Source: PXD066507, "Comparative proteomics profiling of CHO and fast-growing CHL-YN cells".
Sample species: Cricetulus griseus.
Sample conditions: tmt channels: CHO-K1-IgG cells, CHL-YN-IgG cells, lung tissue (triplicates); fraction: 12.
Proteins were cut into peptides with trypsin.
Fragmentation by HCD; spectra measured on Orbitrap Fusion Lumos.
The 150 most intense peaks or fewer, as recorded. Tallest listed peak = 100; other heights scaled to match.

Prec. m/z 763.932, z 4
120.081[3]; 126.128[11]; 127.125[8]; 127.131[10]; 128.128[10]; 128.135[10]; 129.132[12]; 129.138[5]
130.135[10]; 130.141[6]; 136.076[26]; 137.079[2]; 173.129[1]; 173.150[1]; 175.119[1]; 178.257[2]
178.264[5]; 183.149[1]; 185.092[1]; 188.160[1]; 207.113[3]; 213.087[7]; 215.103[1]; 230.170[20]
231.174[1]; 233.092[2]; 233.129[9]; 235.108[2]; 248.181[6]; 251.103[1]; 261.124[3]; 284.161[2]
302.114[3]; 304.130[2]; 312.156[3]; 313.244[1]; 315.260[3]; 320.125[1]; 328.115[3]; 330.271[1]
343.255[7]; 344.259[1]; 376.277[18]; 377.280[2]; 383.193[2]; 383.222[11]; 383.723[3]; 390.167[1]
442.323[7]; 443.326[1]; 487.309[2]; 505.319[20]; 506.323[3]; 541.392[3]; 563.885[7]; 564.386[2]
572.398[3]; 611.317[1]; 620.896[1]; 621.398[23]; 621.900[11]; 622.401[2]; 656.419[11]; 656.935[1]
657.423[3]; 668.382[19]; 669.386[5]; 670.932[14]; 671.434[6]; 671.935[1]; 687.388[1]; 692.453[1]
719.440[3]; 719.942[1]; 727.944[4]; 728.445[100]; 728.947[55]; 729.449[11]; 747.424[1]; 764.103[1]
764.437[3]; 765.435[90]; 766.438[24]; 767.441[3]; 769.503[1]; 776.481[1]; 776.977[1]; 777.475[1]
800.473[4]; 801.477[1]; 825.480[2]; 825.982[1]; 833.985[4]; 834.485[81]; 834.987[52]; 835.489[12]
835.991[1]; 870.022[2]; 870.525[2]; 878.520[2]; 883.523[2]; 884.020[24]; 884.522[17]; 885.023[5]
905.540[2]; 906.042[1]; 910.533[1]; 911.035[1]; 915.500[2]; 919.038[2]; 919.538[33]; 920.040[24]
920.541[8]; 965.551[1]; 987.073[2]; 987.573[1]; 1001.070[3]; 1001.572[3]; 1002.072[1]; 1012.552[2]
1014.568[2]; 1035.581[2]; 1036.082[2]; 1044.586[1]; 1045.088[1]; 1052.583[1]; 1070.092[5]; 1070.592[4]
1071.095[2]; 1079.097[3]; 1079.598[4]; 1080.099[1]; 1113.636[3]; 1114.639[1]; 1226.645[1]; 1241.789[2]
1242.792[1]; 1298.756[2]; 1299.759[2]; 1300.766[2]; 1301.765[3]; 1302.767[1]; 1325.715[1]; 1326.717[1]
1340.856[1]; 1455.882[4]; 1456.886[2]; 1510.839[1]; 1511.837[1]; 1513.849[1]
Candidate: (tmt)-LVVDLK(tmt)DVDPDVAYSSIPYEK(tmt)
Chance of being right: 99%
PTMs: a TMT 6/10/11-plex tag on the N-terminus, a TMT 6/10/11-plex tag on K6 and a TMT 6/10/11-plex tag on K21
Monoisotopic mass: 3051.6989 Da
Bond coverage: 20 of 20
Neutral mass: 3051.699 Da
Stretches of unproven order: none
Interpreted peaks: 728.445 = b(9)^2+ | 834.485 = b(11)^2+ | 728.947 = b(9)^2+ isotope | 834.987 = b(11)^2+ isotope | 919.538 = b(13)^2+ | 136.076 = immonium Y | 884.020 = b(12)^2+ | 920.040 = b(13)^2+ isotope | 621.398 = b(7)^2+ | 505.319 = y(2) | 230.170 = tag ion | 668.382 = y(3) | 376.277 = y(1) | 884.522 = b(12)^2+ isotope | 670.932 = b(8)^2+ | 835.489 = b(11)^2+ 2nd isotope | 129.132 = tag reporter | 621.900 = b(7)^2+ isotope | 729.449 = b(9)^2+ 2nd isotope | 656.419 = b(4) | 126.128 = tag reporter | 383.222 = y(4)^2+ | 127.131 = tag reporter | 128.135 = tag reporter | 128.128 = tag reporter | 130.135 = tag reporter | 233.129 = int. PY-28 | 920.541 = b(13)^2+ 2nd isotope | 127.125 = tag reporter | 213.087 = int. DP | 563.885 = b(6)^2+ | 343.255 = b(1) | 442.323 = b(2) | 671.434 = b(8)^2+ isotope | 130.141 = tag reporter | 129.138 = tag reporter | 669.386 = y(3) isotope | 885.023 = b(12)^2+ 2nd isotope | 1455.882 = b(9) | 1079.598 = b(16)-18^2+ isotope | 328.115 = int. DPD | 1079.097 = b(16)-18^2+ | 541.392 = b(3) | 506.323 = y(2) isotope | 207.113 = int. AY-28 | 312.156 = int. VDP | 261.124 = int. PY | 383.723 = y(4)^2+ isotope | 1001.070 = b(14)^2+ | 657.423 = b(4) isotope | 1001.572 = b(14)^2+ isotope | 719.440 = b(9)-18^2+ | 315.260 = a(1) | 1456.886 = b(9) isotope | 1035.581 = b(15)-18^2+ | 377.280 = y(1) isotope | 564.386 = b(6)^2+ isotope | 1036.082 = b(15)-18^2+ isotope | 487.309 = y(2)-18 | 1241.789 = b(7) | 825.480 = b(11)-18^2+ | 233.092 = int. YS-18 | 622.401 = b(7)^2+ 2nd isotope | 137.079 = immonium Y isotope | 878.520 = y(5) | 235.108 = int. AY | 383.193 = int. PDVA | 776.977 = b(10)^2+ | 965.551 = y(6) | 231.174 = tag ion isotope | 671.935 = b(8)^2+ 2nd isotope | 1052.583 = y(7) | 769.503 = b(5) | 687.388 = int. K(tmt)DVD | 719.942 = b(9)-18^2+ isotope | 1045.088 = b(15)^2+ isotope | 1080.099 = b(16)-18^2+ 2nd isotope | 911.035 = b(13)-18^2+ isotope | 747.424 = y(4)-18 | 1002.072 = b(14)^2+ 2nd isotope | 835.991 = b(11)^2+ 3rd isotope | 1044.586 = b(15)^2+ | 390.167 = int. PYE | 185.092 = int. DP-28 | 344.259 = b(1) isotope | 910.533 = b(13)-18^2+ | 825.982 = b(11)-18^2+ isotope | 1340.856 = b(8) | 215.103 = int. VD | 443.326 = b(2) isotope | 777.475 = b(10)^2+ isotope | 251.103 = int. YS | 1242.792 = b(7) isotope